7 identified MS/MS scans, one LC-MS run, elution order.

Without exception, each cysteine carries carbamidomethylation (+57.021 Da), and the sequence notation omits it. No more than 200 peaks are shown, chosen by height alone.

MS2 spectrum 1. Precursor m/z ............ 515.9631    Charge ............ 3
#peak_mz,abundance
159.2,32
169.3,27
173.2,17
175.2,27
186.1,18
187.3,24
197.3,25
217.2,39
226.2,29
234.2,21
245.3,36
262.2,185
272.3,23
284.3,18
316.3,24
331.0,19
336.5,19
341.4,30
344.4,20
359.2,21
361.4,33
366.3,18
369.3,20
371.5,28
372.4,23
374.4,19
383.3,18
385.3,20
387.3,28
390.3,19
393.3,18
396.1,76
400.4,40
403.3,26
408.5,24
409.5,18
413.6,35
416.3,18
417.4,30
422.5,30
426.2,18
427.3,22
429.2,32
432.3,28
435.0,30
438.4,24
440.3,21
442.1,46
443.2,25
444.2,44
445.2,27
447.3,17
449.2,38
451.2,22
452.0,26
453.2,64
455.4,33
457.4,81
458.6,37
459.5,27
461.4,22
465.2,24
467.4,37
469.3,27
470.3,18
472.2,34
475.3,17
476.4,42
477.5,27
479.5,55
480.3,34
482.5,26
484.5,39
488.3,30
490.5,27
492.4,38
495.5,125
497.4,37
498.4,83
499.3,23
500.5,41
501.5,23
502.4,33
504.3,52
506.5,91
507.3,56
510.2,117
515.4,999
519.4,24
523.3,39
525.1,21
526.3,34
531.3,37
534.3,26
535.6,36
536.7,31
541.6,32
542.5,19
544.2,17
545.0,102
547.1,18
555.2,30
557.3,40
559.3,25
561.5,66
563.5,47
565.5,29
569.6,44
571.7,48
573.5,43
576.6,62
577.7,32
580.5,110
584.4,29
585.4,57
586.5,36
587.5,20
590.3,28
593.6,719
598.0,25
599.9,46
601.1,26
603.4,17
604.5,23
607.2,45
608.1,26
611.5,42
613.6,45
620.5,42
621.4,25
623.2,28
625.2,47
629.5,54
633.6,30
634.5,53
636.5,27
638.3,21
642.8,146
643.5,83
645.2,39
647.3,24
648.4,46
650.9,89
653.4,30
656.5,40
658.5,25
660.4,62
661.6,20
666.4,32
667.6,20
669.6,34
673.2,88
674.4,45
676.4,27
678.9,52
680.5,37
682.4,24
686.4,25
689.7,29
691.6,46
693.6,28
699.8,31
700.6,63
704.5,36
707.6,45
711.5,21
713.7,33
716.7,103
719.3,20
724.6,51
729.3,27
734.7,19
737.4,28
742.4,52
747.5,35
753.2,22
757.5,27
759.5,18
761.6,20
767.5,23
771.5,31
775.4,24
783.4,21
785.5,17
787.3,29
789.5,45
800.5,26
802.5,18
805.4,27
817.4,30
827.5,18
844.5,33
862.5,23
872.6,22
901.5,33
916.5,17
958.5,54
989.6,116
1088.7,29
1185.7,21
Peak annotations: b2 = 262.2 | y11(3+) = 396.1 | y9(2+) = 495.5 | parent-H2O(3+) = 510.2 | y10(2+) = 545.0 | b5 = 557.3 | y11(2+) = 593.6 | y12(2+) = 642.8 | b12(2+) = 650.9 | y6 = 660.4 | y6 M+1 = 661.6 | b7 = 757.5 | y9 = 989.6 | y10 = 1088.7 | y11 = 1185.7
Top candidate: FNVPVSLESKKAAR - almost certain, 99%

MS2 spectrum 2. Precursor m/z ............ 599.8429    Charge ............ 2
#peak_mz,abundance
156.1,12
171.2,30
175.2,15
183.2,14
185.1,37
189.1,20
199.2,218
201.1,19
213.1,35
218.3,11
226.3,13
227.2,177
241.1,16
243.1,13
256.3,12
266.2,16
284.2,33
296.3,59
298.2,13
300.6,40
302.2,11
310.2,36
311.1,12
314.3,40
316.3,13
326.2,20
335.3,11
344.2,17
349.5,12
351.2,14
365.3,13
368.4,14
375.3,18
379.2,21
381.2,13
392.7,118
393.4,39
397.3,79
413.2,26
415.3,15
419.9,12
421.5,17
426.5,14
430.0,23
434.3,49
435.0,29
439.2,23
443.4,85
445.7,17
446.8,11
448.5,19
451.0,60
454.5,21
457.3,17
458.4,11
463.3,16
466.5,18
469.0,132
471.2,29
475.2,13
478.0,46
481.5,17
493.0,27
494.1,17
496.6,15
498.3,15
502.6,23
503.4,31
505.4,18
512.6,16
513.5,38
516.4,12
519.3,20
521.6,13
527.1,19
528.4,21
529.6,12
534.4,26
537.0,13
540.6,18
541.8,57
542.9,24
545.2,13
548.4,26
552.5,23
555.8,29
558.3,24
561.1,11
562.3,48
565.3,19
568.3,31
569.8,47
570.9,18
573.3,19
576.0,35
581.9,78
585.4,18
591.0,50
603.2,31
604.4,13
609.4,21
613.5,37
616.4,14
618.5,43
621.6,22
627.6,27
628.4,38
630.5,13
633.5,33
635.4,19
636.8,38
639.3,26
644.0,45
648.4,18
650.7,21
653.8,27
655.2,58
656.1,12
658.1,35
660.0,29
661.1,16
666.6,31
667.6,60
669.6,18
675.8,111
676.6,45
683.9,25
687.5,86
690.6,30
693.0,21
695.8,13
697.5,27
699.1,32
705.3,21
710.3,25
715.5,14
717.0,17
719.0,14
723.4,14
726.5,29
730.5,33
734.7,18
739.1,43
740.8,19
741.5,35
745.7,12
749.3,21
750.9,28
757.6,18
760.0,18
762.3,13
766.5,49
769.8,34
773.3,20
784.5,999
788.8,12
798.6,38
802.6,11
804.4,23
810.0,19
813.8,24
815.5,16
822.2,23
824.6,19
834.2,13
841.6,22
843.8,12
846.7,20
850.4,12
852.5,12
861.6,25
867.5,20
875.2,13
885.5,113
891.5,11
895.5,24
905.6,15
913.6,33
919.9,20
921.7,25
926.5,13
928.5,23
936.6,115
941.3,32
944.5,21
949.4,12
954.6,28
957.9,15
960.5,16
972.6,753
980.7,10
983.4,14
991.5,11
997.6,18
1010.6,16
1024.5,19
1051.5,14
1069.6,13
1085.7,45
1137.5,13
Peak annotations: a2 = 199.2 | b2 = 227.2 | b3-H2O = 296.3 | b3 = 314.3 | y8(2+) = 392.7 | b4-H2O = 397.3 | y9(2+) = 443.4 | y5 = 503.4 | y7 = 687.5 | y8 = 784.5 | y9-H2O = 867.5 | y9 = 885.5 | y10-H2O = 954.6 | y10 = 972.6 | y11 = 1085.7
Top candidate: LLSTPSPGASLR - almost certain, 99%

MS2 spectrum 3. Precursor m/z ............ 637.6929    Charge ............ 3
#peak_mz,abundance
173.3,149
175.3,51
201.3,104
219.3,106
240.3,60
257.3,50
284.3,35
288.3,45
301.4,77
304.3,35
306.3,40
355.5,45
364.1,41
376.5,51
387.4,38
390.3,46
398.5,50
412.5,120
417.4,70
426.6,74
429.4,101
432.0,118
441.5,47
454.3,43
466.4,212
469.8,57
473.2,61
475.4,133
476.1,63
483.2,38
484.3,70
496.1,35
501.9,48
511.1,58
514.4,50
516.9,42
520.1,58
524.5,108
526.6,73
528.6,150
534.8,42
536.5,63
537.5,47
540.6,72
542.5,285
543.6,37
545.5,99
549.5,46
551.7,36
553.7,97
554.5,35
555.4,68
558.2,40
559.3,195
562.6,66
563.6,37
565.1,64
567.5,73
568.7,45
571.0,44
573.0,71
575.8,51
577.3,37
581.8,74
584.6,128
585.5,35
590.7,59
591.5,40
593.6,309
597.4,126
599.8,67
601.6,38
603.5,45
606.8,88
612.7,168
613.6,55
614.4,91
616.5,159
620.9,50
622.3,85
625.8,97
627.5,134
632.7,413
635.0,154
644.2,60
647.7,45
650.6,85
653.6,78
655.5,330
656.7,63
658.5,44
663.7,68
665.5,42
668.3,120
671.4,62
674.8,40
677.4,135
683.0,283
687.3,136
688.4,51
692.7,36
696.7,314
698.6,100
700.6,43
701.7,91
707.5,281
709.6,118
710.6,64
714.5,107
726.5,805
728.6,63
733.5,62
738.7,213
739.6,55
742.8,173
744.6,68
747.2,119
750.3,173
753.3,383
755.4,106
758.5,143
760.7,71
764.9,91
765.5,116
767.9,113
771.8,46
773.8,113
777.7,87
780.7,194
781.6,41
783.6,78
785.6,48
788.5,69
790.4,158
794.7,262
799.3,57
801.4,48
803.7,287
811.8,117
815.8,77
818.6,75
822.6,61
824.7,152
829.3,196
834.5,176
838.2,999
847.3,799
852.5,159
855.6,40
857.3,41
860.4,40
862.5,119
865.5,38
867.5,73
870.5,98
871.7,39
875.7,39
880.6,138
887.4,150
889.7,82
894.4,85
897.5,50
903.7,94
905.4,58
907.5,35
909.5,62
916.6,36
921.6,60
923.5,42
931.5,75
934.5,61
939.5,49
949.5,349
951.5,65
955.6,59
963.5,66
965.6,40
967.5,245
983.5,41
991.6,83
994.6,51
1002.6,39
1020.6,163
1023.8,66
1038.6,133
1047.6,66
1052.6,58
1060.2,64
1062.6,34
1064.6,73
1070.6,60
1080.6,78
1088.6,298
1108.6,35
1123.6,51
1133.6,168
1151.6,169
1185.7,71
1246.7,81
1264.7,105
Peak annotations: b2 = 173.3 | y2 = 219.3 | y3 = 306.3 | b8(2+) = 412.5 | b4 = 429.4 | b5 = 542.5 | b5 M+1 = 543.6 | y12(2+) = 593.6 | b6 = 655.5 | b6 M+1 = 656.7 | b14(2+) = 696.7 | b7-NH3 = 709.6 | b7-NH3 M+1 = 710.6 | b7 = 726.5 | b15(2+) = 753.3 | b16-H2O(2+) = 794.7 | b16(2+) = 803.7 | b17-H2O(2+) = 838.2 | b17(2+) = 847.3 | b18(2+) = 903.7 | y9 = 934.5 | y10 = 991.6 | y11 = 1088.6 | y12 = 1185.7
Top candidate: TAQKIIAPPGGRSNITSLS - almost certain, 99%

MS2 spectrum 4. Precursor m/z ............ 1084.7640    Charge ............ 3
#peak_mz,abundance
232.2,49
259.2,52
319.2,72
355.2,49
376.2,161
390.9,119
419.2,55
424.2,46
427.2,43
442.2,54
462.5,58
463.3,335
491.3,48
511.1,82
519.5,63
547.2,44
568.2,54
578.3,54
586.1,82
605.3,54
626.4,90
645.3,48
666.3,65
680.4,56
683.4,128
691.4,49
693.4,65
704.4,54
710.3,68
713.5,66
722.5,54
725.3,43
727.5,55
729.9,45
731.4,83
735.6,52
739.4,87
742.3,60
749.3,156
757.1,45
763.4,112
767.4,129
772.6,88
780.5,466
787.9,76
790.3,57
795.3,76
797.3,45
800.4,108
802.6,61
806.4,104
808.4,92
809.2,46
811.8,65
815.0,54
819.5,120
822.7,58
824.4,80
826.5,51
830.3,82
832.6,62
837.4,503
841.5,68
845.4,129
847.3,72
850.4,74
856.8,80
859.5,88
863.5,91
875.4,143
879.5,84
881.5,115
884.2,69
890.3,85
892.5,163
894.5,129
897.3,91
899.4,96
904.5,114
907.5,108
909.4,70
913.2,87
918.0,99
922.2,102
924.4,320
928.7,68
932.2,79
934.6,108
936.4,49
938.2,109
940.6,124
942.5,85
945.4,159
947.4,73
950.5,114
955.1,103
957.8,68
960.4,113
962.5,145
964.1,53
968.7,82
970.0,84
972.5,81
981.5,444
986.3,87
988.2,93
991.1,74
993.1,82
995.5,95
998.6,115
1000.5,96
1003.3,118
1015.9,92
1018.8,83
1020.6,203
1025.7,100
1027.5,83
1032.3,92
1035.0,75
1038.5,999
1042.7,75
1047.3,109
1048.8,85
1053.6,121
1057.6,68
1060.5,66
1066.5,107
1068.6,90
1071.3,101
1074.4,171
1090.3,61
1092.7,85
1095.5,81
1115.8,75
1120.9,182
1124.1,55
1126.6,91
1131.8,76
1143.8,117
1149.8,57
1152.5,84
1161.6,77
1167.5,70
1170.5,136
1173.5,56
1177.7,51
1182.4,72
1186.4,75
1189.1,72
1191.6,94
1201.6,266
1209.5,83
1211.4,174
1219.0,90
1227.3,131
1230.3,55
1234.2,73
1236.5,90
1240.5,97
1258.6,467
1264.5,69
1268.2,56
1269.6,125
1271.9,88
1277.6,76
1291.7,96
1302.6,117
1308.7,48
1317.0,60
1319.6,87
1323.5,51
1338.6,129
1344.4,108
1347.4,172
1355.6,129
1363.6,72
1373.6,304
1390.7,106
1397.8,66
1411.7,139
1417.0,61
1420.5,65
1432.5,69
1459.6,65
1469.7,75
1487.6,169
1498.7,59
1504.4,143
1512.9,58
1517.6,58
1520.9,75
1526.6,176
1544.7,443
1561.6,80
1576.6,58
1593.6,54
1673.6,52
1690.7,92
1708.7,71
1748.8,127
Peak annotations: b4 = 259.2 | y3 = 319.2 | b6-H2O = 355.2 | y4 = 376.2 | y8(2+) = 390.9 | b7-H2O = 442.2 | y5 = 463.3 | b8 = 547.2 | y6 = 626.4 | y7-NH3 = 666.3 | y7 = 683.4 | b10-H2O = 749.3 | y8-NH3 = 763.4 | y8 = 780.5 | b11 = 824.4 | y9 = 837.4 | y10-NH3 = 907.5 | y10 = 924.4 | b22(2+) = 940.6 | y11 = 981.5 | y12 = 1038.5 | b15-H2O = 1152.5 | b15 = 1170.5 | y13 = 1201.6 | b16-H2O = 1209.5 | y14 = 1258.6 | y15-H2O = 1355.6 | y15 = 1373.6 | y17 = 1544.7 | b19 = 1561.6 | b20-H2O = 1690.7 | b20 = 1708.7 | y19 = 1748.8
Top candidate: SGGGGGSSGYGSSGDGYNGFGNDGYGGSGPGYSGGSR - almost certain, 99%

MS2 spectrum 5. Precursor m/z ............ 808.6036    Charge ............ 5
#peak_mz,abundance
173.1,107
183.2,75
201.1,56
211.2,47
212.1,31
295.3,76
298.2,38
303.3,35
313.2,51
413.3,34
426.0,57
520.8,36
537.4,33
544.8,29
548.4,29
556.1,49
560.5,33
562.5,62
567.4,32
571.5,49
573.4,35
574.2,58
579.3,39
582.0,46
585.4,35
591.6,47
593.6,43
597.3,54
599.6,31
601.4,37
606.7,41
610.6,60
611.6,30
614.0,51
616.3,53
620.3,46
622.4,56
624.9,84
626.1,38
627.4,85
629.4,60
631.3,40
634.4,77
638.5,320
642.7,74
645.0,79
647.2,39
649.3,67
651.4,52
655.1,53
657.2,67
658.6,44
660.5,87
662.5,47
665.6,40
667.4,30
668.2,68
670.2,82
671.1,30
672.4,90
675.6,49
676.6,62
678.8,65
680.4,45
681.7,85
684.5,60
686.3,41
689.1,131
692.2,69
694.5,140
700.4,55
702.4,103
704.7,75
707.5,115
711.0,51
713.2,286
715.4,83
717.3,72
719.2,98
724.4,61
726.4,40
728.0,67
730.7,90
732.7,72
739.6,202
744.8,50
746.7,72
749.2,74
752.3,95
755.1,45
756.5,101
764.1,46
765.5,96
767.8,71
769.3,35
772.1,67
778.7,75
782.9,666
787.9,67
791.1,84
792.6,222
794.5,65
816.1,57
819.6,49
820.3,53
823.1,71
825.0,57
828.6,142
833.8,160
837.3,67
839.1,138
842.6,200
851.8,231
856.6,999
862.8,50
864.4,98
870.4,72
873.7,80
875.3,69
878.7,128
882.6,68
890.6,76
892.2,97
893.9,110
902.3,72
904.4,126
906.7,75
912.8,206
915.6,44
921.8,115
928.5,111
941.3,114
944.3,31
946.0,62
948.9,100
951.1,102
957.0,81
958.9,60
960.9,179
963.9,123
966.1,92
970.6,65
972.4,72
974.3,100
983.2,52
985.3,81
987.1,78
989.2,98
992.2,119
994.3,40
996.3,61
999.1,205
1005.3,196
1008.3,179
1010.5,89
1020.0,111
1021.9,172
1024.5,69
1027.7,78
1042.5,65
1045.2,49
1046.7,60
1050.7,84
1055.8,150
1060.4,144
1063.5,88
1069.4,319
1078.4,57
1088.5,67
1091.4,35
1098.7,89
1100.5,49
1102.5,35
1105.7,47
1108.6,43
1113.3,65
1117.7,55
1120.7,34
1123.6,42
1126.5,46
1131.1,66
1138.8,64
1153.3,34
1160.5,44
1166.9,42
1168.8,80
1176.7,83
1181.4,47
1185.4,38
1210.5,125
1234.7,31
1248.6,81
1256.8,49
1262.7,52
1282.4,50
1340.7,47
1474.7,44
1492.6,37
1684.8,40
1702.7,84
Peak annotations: a2 = 173.1 | b2 = 201.1 | b3 = 298.2 | y2 = 303.3 | y11(2+) = 638.5 | y5 = 694.5 | b7 = 700.4 | y20(3+) = 713.2 | y13(2+) = 739.6 | y14(2+) = 782.9 | y15(2+) = 856.6 | y18(2+) = 992.2 | b10-H2O = 1010.5 | y20(2+) = 1069.4 | y33(3+) = 1210.5 | b12 = 1262.7
Top candidate: TVPISDSSQLPHDYCTTPGGTLFSTTPGGTRIIYDRK - highly likely, 90%

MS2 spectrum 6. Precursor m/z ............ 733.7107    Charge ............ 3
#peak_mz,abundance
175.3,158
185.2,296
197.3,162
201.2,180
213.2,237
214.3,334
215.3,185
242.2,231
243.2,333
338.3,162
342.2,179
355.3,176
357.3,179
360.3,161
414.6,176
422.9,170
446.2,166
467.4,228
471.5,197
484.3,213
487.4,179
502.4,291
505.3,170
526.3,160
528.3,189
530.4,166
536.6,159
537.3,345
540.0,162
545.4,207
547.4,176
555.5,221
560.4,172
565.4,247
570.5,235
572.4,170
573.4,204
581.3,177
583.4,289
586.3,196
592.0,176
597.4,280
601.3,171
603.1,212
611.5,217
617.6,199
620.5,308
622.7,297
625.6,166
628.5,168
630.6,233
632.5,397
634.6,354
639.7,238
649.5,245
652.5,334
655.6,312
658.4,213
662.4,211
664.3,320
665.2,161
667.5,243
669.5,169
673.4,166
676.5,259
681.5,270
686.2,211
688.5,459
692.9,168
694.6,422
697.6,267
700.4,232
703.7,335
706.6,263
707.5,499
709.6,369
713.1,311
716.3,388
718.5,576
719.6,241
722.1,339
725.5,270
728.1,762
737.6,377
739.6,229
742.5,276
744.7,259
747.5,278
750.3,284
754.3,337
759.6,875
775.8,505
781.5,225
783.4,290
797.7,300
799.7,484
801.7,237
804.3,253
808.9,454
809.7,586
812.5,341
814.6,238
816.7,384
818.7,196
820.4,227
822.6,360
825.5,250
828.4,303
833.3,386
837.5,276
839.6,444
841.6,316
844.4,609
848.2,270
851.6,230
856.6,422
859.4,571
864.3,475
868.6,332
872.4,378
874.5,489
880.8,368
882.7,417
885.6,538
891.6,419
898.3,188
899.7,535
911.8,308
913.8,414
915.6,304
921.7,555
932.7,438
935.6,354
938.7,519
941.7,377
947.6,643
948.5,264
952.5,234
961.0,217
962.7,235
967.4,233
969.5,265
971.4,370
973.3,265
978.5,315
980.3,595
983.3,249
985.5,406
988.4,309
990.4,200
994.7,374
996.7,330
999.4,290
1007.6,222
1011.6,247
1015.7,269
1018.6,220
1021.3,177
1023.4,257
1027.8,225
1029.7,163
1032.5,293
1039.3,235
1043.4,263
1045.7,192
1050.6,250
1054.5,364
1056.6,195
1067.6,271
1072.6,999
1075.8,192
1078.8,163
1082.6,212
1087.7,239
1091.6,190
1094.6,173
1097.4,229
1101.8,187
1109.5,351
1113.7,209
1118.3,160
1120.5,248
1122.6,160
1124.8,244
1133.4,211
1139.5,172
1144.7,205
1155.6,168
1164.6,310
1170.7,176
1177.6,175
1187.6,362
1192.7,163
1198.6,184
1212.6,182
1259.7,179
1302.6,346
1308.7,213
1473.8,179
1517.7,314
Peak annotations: y1 = 175.3 | a2 = 214.3 | b2 = 242.2 | b3 = 355.3 | b4 or y4-H2O = 484.3 | y4 = 502.4 | b5-H2O = 565.4 | b5 = 583.4 | y5 = 688.5 | y11(2+) = 716.3 | parent-H2O(3+) = 728.1 | y12(2+) = 759.6 | y13(2+) = 808.9 | y6 = 874.5 | b15(2+) = 913.8 | y8 = 1072.6 | y9 = 1187.6 | y10 = 1302.6 | y12 = 1517.7
Top candidate: QILEVVSQDDPTWWQAKR - almost certain, 98%

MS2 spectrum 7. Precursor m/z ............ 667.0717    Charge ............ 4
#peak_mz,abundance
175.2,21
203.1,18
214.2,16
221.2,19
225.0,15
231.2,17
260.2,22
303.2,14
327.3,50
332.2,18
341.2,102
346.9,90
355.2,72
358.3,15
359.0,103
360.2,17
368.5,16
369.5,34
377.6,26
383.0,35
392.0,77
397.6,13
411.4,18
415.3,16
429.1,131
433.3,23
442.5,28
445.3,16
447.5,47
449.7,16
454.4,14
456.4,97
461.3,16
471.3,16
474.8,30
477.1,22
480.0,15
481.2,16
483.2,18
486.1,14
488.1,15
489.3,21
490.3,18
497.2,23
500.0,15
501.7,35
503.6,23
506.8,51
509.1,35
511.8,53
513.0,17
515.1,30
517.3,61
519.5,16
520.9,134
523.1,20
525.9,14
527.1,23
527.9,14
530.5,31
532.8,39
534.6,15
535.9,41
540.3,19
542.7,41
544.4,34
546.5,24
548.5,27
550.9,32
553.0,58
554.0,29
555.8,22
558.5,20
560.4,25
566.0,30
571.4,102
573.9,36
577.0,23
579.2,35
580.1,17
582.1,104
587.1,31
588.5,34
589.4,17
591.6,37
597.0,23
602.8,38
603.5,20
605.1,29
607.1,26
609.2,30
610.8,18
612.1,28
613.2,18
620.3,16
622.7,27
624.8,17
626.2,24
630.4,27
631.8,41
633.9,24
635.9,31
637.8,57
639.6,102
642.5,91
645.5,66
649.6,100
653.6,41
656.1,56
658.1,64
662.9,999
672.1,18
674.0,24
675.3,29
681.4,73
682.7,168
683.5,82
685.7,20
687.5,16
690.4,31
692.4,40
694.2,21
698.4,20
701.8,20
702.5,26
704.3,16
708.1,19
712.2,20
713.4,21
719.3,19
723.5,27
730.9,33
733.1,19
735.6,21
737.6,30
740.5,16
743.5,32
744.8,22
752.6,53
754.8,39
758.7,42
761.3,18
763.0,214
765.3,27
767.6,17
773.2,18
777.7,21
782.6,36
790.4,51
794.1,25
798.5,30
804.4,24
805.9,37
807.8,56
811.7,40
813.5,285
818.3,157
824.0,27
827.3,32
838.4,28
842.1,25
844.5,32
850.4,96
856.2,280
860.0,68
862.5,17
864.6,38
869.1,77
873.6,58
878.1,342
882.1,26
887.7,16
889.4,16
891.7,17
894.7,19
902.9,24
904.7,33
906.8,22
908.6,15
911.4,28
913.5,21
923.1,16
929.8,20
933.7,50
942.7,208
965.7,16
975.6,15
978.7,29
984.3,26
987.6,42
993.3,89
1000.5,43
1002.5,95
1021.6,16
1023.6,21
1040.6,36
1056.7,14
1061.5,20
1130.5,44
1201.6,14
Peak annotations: y1 = 175.2 | b6(2+) = 341.2 | y5(2+) = 346.9 | b8(2+) = 456.4 | b9(2+) = 520.9 | b5 = 544.4 | b10(2+) = 571.4 | y9(2+) = 582.1 | y10(2+) = 639.6 | b11-H2O(2+) = 642.5 | parent-H2O(4+) = 662.9 | b6 = 681.4 | y11(2+) = 682.7 | y5 = 692.4 | y12(2+) = 763.0 | y13(2+) = 813.5 | y20(3+) = 818.3 | y21(3+) = 856.2 | y14(2+) = 878.1 | b8 = 911.4 | y15(2+) = 942.7 | y16(2+) = 993.3 | b9 = 1040.6
Top candidate: VNSRSHTEETCSDELIDFLRTR - almost certain, 99%

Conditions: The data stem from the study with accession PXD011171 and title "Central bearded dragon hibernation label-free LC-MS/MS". The sample material stems from Pogona vitticeps. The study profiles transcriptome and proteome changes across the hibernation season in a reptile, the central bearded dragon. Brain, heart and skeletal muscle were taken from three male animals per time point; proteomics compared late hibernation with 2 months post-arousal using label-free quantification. Digest: trypsin. The instrument was Orbitrap Fusion Lumos. MS2 resolution: low (0.5 m/z tolerance).